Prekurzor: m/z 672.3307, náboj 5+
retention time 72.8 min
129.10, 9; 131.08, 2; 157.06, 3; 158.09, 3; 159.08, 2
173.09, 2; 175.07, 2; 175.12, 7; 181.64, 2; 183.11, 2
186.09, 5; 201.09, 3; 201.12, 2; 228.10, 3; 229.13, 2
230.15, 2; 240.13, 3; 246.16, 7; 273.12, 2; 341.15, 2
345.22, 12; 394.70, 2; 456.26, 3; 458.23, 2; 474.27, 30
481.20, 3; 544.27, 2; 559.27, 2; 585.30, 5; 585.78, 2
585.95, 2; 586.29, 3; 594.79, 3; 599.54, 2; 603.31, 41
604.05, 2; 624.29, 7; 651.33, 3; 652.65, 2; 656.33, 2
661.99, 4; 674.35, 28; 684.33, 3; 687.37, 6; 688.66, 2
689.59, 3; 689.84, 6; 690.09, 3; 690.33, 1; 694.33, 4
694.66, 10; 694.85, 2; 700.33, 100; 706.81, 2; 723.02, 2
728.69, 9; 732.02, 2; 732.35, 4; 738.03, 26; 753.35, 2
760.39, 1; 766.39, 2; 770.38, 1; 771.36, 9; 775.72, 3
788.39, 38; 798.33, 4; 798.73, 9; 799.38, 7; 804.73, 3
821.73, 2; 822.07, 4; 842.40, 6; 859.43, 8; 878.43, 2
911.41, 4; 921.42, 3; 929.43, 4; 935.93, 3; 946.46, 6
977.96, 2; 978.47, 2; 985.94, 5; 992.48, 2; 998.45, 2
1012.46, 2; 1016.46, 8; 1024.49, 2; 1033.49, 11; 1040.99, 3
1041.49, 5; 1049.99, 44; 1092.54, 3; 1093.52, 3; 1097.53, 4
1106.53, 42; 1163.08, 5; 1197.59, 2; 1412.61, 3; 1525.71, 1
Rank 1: KEAETKPSSETLSTEHDLDLISSANAEEVAR
Confidence: 99%
Modified residues: none; Formula: C139H229N39O57; Calculated mass: 3356.6220 Da; Mass error: -1.4 ppm; Matched intensity: 79%; Bonds covered: 22 of 30; Stretches of unproven order: K1-E4, P7-E10, T14-H16
Fragment matches: {"700.33": "b19+++", "1049.99": "b19++", "1106.53": "b20++", "603.31": "y5", "788.39": "y7", "474.27": "y4", "674.35": "y6", "738.03": "b20+++", "345.22": "y3", "1033.49": "y10", "771.36": "y7-NH3", "1016.46": "y10-NH3", "859.43": "y8", "175.12": "y1", "246.16": "y2", "624.29": "b17+++", "687.37": "b6", "842.40": "y8-NH3", "946.46": "y9", "186.09": "int AN", "585.30": "y5-H2O", "1163.08": "b21++", "1041.49": "b19-NH3++", "661.99": "b18+++", "929.43": "y9-NH3", "1097.53": "b20-H2O++", "158.09": "y1-NH3", "157.06": "int SS-H2O", "775.72": "b21+++", "804.73": "b22+++", "456.26": "y4-H2O", "651.33": "b12++", "201.09": "int EA", "240.13": "b2-H2O", "594.79": "b11++", "935.93": "b17++", "1040.99": "b19-H2O++", "481.20": "int HDLD", "175.07": "int SS", "159.08": "int SA", "201.12": "int LS", "544.27": "b10++", "878.43": "b16++", "992.48": "b18++", "1197.59": "b22-H2O++", "273.12": "int SAN", "458.23": "b4", "559.27": "b5", "394.70": "y7++", "230.15": "a2", "173.09": "int EA-CO", "229.13": "y2-NH3", "183.11": "int LS-H2O", "585.95": "b16+++", "131.08": "int SA-CO", "694.85": "b13++", "585.78": "b11-H2O++", "770.38": "y7-H2O"}

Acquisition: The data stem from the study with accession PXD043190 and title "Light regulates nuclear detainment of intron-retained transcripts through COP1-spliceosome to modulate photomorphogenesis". Taxon: Arabidopsis thaliana. The study asks how light and the E3 ligase COP1 control intron retention and nuclear detainment of intron-retained transcripts through the spliceosome during Arabidopsis seedling photomorphogenesis. For this proteomics part, tagged dominant cop1-6 suppressor proteins (DCS1–DCS6) were immunoprecipitated from overexpression lines, and co-purified proteins were identified to define the DCS interactomes and their links to the spliceosome. Recorded for this sample: genotype: DCS3 overexpression (HA tag); treatment: immunoprecipitation bait DCS3 (HA tag). The peptides result from digestion with trypsin. The instrument was Orbitrap Fusion, and the fragmentation method was HCD.